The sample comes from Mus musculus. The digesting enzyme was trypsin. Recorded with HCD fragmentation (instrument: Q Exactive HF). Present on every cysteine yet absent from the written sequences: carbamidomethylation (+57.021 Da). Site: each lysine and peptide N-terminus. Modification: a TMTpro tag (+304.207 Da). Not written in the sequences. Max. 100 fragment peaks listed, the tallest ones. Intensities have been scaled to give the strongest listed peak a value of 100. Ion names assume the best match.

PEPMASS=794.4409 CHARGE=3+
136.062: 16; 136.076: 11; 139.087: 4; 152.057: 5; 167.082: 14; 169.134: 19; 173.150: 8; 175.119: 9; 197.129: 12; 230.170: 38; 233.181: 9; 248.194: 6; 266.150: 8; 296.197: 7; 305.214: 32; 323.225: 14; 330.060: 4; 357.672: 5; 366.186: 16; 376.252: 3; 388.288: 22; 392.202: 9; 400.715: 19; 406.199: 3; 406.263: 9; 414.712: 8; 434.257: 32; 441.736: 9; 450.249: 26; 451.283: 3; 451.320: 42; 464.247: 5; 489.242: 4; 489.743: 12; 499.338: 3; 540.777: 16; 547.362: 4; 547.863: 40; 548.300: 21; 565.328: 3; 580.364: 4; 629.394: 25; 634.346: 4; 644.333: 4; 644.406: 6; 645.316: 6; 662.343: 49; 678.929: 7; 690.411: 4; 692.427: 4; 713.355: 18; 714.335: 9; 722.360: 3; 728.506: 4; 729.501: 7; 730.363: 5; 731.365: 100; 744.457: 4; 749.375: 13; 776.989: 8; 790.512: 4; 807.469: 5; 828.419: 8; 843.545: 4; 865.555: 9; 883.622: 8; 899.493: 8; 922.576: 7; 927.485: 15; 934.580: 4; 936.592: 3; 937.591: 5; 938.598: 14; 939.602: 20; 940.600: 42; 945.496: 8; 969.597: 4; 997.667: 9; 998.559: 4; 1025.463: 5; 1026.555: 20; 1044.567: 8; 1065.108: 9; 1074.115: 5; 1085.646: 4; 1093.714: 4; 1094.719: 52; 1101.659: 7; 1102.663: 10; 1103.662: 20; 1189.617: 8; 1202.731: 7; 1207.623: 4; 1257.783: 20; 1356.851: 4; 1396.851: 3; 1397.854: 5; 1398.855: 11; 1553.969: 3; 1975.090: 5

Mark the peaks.
451.320 y1 | 883.622 y2 | 997.667 y3 | 499.338 y3^2+ | 1094.719 y4 | 547.863 y4^2+ | 1257.783 y5 | 629.394 y5^2+ | 1356.851 y6 | 678.929 y6^2+ | 776.989 y8^2+ | 434.257 b1 | 548.300 b2 | 662.343 b3 | 1025.463 b6 | 644.333 b3-H2O | 645.316 b3-NH3 | 731.365 b4-H3PO4 | 828.419 b5-H3PO4 | 927.485 b6-H3PO4 | 1026.555 b7-H3PO4 | 1189.617 b8-H3PO4 | 406.263 a1 | 634.346 a3 | 169.134 int. PV-CO | 197.129 int. PV | 296.197 int. PVV | 644.406 int. PNK | 807.469 int. YPNK | 136.076 imm(Y) | 305.214 whole tag

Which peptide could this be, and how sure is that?
#1 ENNS[Phospho]PVVYPNKK (secure, 99%)

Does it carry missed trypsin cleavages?
n = 1; after K11.

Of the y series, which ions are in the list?
y1, y2, y3, y4, y5, y6 and y8.